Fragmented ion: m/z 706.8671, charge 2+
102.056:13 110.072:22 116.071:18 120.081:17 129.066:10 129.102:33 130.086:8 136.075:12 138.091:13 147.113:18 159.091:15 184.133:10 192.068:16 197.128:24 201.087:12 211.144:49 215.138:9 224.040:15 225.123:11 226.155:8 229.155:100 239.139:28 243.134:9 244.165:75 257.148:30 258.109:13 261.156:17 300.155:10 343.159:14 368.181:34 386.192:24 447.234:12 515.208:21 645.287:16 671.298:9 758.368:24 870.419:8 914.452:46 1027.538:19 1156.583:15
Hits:
#1 E(+14.02)IEIGVLGNDDPK	likely
#2 EIE(+14.02)IGVLGNDDPK	unlikely
Measured neutral mass: 1411.720 Da
Marked peaks under the best match: 147.113: y1, 244.165: y2, 645.287: y6, 758.368: y7, 914.452: y9, 1027.538: y10, 1156.583: y11, 257.148: b2, 386.192: b3, 129.102: y1-H2O, 130.086: y1-NH3, 226.155: y2-H2O, 239.139: b2-H2O, 368.181: b3-H2O, 116.071: a1, 229.155: a2, 215.138: internal IE-CO, 225.123: internal IE-H2O, 243.134: internal IE, 300.155: internal EIG, 102.056: immonium E

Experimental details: The sample was taken from Bacillus subtilis subsp. subtilis str. 168. The proteins were cleaved with trypsin. The spectra were recorded on Q Exactive.